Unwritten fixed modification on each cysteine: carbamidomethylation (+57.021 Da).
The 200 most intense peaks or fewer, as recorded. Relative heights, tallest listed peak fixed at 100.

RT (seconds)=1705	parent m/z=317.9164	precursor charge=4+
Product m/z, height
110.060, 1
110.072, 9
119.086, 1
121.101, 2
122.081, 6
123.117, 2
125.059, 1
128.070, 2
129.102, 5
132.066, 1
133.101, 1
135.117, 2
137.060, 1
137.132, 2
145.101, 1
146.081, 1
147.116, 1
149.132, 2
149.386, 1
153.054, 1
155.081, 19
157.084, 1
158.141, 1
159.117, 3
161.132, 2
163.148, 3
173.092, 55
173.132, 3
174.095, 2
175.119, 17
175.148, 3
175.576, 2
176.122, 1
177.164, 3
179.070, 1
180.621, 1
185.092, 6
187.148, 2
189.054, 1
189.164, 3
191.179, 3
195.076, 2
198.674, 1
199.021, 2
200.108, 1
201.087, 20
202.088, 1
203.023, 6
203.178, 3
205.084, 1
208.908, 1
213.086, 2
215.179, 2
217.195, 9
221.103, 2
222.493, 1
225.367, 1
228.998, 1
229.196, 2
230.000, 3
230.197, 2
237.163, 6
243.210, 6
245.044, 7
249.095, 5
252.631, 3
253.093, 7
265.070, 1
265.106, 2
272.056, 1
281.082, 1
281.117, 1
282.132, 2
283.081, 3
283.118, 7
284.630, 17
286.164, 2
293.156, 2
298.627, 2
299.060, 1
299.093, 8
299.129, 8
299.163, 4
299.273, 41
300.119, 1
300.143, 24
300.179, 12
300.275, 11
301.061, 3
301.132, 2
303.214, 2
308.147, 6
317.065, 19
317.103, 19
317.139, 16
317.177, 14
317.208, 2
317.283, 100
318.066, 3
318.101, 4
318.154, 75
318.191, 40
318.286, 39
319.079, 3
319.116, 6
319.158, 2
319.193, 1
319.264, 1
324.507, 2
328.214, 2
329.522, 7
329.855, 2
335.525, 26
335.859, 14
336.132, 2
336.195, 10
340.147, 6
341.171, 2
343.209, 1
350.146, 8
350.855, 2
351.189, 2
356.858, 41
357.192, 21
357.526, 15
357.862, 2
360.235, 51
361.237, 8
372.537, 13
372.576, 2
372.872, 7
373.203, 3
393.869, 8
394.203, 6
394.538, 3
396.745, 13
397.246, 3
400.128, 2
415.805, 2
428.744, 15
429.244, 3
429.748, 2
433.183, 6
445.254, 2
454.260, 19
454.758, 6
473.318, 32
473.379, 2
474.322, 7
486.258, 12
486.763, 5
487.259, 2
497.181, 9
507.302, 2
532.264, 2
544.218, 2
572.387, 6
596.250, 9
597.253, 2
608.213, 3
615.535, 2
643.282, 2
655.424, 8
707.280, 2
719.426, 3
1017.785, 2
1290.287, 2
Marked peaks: 175.12 -> y1; 303.21 -> y2; 360.24 -> y3; 180.62 -> y3++; 473.32 -> y4; 237.16 -> y4++; 572.39 -> y5; 719.43 -> y6; 428.74 -> y7++; 286.16 -> y7+++; 486.26 -> y8++; 324.51 -> y8+++; 356.86 -> y9+++; 201.09 -> b2; 343.21 -> y3-NH3; 655.42 -> y6-CH4SO; 396.75 -> y7-CH4SO++; 454.26 -> y8-CH4SO++; 173.09 -> a2; 350.15 -> internal PDH; 400.13 -> internal DHM(ox); 497.18 -> internal PDHM(ox); 596.25 -> internal PDHM(ox)V; 110.07 -> imm H; 174.10 -> a2 isotope; 176.12 -> y1 isotope; 202.09 -> b2 isotope; 357.19 -> y9+++ isotope; 357.53 -> y9+++ 2nd isotope; 357.86 -> y9+++ 3rd isotope; 361.24 -> y3 isotope; 397.25 -> y7-CH4SO++ isotope; 429.24 -> y7++ isotope; 429.75 -> y7++ 2nd isotope; 454.76 -> y8-CH4SO++ isotope; 474.32 -> y4 isotope; 486.76 -> y8++ isotope; 597.25 -> internal PDHM(ox)V isotope
Rank 1: AEPDHM(ox)VLGKR
ID confidence: very strong
Elemental formula: C53H89N17O17S
Intensity explained: 34%
Source protein: Isoleucine--tRNA ligase, cytoplasmic (IARS1, P41252)
Location: 894-904
Protein's organism: Homo sapiens
Observed mass: 1267.636 Da

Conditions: Sampled organism(s): Homo sapiens. Proteolysis: trypsin. Fragmentation by HCD.